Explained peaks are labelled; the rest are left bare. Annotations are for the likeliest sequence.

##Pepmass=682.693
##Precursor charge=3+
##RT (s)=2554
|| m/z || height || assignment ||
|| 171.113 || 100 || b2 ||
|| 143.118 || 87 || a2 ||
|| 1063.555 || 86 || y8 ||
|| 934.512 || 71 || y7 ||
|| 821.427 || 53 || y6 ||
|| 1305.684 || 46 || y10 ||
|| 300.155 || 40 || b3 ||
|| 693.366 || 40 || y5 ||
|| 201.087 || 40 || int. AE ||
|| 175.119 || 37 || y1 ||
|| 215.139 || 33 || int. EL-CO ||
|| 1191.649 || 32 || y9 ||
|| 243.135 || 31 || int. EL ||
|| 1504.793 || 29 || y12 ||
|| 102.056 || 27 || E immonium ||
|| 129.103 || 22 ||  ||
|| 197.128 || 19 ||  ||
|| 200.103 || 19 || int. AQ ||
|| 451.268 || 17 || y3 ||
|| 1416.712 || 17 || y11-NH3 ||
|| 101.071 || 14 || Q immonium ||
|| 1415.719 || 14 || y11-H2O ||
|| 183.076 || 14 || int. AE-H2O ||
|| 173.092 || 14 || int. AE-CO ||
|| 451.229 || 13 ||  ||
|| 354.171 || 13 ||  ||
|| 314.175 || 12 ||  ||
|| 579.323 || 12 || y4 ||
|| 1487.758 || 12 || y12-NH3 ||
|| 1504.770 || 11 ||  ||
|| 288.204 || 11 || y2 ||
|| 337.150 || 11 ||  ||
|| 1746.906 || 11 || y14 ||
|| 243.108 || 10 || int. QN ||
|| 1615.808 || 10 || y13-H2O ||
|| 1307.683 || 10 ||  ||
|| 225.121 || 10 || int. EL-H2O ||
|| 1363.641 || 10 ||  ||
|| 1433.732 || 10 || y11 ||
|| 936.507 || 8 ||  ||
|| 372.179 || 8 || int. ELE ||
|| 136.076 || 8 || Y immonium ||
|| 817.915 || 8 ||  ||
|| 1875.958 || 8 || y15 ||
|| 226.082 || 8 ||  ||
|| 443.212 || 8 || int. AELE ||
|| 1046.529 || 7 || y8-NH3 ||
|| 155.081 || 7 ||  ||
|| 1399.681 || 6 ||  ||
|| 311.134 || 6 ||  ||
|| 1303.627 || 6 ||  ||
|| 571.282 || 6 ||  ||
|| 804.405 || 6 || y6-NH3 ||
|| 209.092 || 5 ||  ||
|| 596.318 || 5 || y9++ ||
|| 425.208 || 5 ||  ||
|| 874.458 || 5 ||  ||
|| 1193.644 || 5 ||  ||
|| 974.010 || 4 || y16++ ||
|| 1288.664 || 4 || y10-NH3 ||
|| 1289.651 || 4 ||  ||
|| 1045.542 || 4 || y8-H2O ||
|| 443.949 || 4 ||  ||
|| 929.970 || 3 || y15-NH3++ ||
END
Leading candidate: VAELEAQNKELQNQYLR
Reliability: 99%
PTMs: none | Calculated monoisotopic mass: 2045.0542 Da | Backbone bonds with an ion: 15 of 16 | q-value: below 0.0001 | Protein: Protein GrpE (grpE, A0A0B7GTD2) | Position in protein: 50-66 | Measured neutral mass: 2045.057 Da

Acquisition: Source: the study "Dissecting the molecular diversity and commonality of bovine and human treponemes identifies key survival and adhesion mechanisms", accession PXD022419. enzyme=trypsin. MS used: Q Exactive.